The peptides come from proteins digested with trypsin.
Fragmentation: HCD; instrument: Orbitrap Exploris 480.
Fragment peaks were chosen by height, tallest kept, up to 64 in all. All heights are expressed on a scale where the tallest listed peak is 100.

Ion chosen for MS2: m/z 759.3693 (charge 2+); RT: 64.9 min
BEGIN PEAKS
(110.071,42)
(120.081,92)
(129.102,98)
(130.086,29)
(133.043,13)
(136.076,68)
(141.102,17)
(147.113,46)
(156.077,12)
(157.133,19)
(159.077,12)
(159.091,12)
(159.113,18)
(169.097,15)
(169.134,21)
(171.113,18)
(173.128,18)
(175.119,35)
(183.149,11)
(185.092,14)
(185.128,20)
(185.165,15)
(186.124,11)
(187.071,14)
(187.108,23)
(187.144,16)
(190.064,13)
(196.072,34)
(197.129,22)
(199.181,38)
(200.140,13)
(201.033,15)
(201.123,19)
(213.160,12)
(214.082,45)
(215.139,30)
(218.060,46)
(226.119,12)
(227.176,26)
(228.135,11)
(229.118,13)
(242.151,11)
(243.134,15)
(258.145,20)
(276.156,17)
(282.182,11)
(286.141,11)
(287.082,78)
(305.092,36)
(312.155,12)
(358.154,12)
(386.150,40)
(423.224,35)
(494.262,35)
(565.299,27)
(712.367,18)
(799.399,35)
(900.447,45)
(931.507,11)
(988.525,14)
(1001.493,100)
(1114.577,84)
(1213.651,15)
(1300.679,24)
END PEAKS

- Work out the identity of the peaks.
  immonium F at 120.081 | y1-H2O at 129.102 | y1-NH3 at 130.086 | immonium C(cam) at 133.043 | y1 at 147.113 | int(SV-CO) at 159.113 | int(SV-H2O) at 169.097 | int(VL-CO) at 185.165 | int(SV) at 187.108 | int(LT-CO) at 187.144 | a2 at 190.064 | int(LT-H2O) at 197.129 | int(VL) at 213.160 | int(LT) at 215.139 | b2 at 218.060 | y2-H2O at 258.145 | y2 at 276.156 | b3-H2O at 287.082 | b3 at 305.092 | b4-H2O at 386.150 | y3 at 423.224 | y4 at 494.262 | y5 at 565.299 | y6 at 712.367 | y7 at 799.399 | y8 at 900.447 | y9 at 1001.493 | y10 at 1114.577 | y11 at 1213.651 | y12 at 1300.679

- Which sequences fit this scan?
  GC(cam)SVLTTSFAAFEK
Reliability: 99%
Competing matches: n/a

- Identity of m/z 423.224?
  The m/z 423.224 peak is y3, meaning the last 3 residues (FEK), charge 1+.

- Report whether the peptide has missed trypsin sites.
  The peptide contains none.

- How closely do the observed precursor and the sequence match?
  Calculated m/z 759.3689 implies an error of +0.6 ppm.